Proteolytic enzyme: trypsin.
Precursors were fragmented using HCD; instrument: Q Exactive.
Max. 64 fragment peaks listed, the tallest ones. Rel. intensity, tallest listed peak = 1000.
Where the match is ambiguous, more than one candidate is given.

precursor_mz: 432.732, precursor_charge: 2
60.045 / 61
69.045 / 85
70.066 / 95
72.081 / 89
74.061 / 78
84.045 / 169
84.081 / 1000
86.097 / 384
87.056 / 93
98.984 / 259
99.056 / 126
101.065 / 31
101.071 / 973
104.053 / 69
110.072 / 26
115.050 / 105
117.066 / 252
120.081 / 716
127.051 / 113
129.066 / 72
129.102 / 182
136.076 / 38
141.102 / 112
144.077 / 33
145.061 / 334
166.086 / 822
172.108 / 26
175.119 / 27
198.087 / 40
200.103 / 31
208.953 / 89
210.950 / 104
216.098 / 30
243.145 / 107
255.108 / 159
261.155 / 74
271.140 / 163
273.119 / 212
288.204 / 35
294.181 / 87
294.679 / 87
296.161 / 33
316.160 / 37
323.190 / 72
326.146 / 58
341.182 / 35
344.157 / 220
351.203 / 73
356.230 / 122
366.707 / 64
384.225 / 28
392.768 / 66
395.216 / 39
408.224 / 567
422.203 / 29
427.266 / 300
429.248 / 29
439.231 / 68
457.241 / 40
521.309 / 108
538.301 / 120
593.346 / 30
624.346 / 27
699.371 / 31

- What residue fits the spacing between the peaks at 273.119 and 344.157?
  Observed 71.038, residue mass 71.037, matched to alanine (A).

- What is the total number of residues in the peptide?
  Its length is 7 residues.

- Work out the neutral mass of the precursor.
  It is 863.449 Da, since (m/z − 1.00728) × 2 gives that value.

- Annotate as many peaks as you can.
  imm(S) 60.045 | imm(Q-NH3) 84.045 | imm(L/I) 86.097 | imm(Q) 101.071 | a(2) 117.066 | imm(F) 120.081 | b(2)-H2O 127.051 | b(2) 145.061 | y(1) 166.086 | int(QA-CO) 172.108 | int(SQ-H2O) 198.087 | int(QA) 200.103 | int(SQ) 216.098 | b(3)-H2O 255.108 | b(3) 273.119 | a(4) 316.160 | b(4)-H2O 326.146 | b(4) 344.157 | int(LK[GG]) 356.230 | y(6)-H2O^2 395.216 | y(2) 408.224 | int(ALK[GG]) 427.266 | a(5) 429.248 | b(5)-H2O 439.231 | b(5) 457.241 | y(3) 521.309 | b(6) 699.371

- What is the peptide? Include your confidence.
  GSQALK[GG]F [0.98]